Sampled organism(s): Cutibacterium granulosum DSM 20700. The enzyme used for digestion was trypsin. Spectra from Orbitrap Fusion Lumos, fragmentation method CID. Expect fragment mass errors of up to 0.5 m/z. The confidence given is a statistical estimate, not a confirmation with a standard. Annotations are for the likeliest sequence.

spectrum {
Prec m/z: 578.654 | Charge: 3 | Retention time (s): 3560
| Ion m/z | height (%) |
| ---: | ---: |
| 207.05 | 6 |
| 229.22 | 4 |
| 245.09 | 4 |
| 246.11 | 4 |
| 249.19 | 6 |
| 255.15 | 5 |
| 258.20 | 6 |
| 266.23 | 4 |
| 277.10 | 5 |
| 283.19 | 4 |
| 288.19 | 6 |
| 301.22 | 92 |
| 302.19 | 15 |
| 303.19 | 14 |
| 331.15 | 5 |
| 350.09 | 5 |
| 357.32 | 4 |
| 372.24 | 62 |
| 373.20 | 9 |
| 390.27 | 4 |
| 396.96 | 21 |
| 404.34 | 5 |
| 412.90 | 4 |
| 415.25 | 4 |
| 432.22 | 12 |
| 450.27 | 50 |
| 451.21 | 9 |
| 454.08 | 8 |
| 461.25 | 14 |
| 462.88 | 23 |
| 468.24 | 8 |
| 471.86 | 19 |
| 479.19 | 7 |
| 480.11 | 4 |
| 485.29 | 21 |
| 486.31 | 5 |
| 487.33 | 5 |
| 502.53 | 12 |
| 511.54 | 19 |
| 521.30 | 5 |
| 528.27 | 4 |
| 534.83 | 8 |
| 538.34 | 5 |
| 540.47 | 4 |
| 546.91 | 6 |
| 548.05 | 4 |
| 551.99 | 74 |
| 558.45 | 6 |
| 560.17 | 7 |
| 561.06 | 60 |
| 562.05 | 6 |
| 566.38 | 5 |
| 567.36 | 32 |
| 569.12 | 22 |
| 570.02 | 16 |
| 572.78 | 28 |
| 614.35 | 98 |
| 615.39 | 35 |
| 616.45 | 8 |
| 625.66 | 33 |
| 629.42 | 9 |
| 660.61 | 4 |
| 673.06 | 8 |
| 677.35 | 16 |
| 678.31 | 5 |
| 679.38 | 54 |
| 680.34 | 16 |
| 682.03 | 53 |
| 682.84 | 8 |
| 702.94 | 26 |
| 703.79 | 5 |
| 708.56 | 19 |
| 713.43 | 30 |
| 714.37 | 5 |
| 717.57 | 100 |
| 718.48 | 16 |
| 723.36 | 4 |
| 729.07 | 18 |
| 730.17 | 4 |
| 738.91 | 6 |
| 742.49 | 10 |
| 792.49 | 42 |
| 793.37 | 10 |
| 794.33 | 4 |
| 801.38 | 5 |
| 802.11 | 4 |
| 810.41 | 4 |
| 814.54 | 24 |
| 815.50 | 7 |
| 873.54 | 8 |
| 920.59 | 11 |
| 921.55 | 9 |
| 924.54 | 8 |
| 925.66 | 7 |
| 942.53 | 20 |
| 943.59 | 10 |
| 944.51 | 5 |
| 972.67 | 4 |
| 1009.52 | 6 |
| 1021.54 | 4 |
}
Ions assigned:
m/z 717.57: b13^2
m/z 614.35: y6
m/z 301.22: y3
m/z 551.99: b10-18^2
m/z 372.24: y4
m/z 561.06: b10^2
m/z 679.38: b6
m/z 682.03: b12^2
m/z 792.49: b7
m/z 615.39: y6 iso1
m/z 625.66: b11^2
m/z 713.43: y7
m/z 572.78: prec-18^3
m/z 814.54: y8
m/z 462.88: y9-18^2
m/z 396.96: b7^2
m/z 485.29: y5
m/z 942.53: y9
m/z 471.86: y9^2
m/z 708.56: b13-18^2
m/z 511.54: b9^2
m/z 680.34: b6 iso1
m/z 502.53: b9-18^2
m/z 920.59: b8
m/z 943.59: y9 iso1
m/z 793.37: b7 iso1
m/z 373.20: y4 iso1
m/z 673.06: b12-18^2
m/z 924.54: y9-18
m/z 815.50: y8 iso1
m/z 566.38: b5
m/z 486.31: y5 iso1
m/z 714.37: y7 iso1
m/z 283.19: y3-18
m/z 1021.54: b9
Putative peptide: HAIEDLIQTVEIAPGK
ID confidence: very high, 99%
Monoisotopic mass: 1732.9359 Da | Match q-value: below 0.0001 | Neutral mass: 1732.940 Da